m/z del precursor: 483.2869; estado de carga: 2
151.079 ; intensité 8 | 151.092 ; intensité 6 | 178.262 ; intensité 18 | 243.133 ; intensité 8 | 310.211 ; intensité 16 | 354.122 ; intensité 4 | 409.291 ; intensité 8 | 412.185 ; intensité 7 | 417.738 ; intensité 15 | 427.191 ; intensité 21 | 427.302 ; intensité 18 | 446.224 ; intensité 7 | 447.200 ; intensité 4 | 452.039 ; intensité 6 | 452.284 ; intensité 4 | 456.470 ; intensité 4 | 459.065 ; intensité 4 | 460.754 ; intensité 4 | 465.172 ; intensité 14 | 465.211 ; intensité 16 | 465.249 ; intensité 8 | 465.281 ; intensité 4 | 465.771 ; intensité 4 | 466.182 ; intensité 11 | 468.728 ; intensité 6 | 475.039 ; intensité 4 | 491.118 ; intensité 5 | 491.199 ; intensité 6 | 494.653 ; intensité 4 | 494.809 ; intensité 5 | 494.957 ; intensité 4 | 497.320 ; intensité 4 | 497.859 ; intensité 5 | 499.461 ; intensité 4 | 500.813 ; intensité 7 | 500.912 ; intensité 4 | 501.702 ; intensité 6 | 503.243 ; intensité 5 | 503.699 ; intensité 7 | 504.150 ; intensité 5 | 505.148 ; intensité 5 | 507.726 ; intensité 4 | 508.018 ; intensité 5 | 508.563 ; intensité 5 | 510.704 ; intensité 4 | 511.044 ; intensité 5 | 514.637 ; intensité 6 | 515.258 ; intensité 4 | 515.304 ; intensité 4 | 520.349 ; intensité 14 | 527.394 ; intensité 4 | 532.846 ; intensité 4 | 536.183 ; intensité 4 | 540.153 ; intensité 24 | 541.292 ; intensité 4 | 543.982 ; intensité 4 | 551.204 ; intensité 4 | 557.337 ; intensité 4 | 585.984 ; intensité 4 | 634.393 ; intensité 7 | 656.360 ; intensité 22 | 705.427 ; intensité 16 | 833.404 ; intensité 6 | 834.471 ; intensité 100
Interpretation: IPVPINAEL (98%)
Modified residues: none
Elemental formula: C45H76N10O13
Precursor mass error: -0.1 ppm
Cleavages seen: 5 of 8
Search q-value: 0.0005
Protein: TATA-binding protein-associated factor 172 (BTAF1, O14981)
Protein positions: 1258-1266
Protein's organism: Homo sapiens
Observed mass: 964.559 Da
Order not fixed by the main ion series: I1-V3, P4-I5
Ions assigned: 446.224 -> y4; 656.360 -> y6; 310.211 -> b3; 520.349 -> b5; 634.393 -> b6; 705.427 -> b7; 834.471 -> b8; 243.133 -> y2-18; 541.292 -> y5-18

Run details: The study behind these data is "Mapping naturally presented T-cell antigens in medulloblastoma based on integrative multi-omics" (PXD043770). The sample was sourced from Homo sapiens. Recorded for this sample: material: brain tumor tissue; clinical group: medulloblastoma; extract: HLA class I immunoprecipitation (W6/32). Protease: none. Fragmentation: CID; instrument: Orbitrap Fusion Lumos.